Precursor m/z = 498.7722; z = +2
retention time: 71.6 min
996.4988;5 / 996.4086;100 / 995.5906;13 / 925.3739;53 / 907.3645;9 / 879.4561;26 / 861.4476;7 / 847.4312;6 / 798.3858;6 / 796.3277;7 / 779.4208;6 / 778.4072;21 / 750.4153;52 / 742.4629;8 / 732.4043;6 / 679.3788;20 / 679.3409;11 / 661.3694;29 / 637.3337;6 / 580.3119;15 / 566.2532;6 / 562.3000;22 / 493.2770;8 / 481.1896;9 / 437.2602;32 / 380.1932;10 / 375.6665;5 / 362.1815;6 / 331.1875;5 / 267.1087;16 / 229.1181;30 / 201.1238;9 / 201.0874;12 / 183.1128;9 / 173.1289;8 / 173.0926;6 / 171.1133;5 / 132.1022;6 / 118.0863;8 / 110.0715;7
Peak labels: 118.0863 = y1 +V; 267.1087 = b2 +HE; 380.1932 = b3 +I; 493.2770 = b4 +L; 580.3119 = b5 +S; 679.3788 = b6 +V; 750.4153 = b7 +A; 879.4561 = b8 +E; 229.1181 = y2-H2O; 362.1815 = b3-H2O; 562.3000 = b5-H2O; 661.3694 = b6-H2O; 331.1875 = b6-H2O²⁺; 732.4043 = b7-H2O; 861.4476 = b8-H2O; 171.1133 = int. VA; 173.0926 = int. AE-CO; 173.1289 = int. LS-CO; 183.1128 = int. LS-H2O; 201.0874 = int. AE; 201.1238 = int. LS; 110.0715 = imm. H
Sequence: HEILSVAEV
ID confidence: firm
Calculated monoisotopic mass: 995.5288 Da
Error: +1.1 ppm
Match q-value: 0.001
Taxon: Homo sapiens
Observed mass: 995.530 Da
Order not fixed by the main ion series: H1-E2

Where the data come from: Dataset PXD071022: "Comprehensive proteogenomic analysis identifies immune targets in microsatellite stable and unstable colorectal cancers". The sample was obtained from Homo sapiens. Recorded for this sample: material: primary tumor tissue (large intestine); clinical group: mucinous adenocarcinoma; extract: HLA class I peptides (W6/32 immunoprecipitation). Which protease was used? None; the peptides were measured undigested. Spectrometer: Orbitrap Ascend.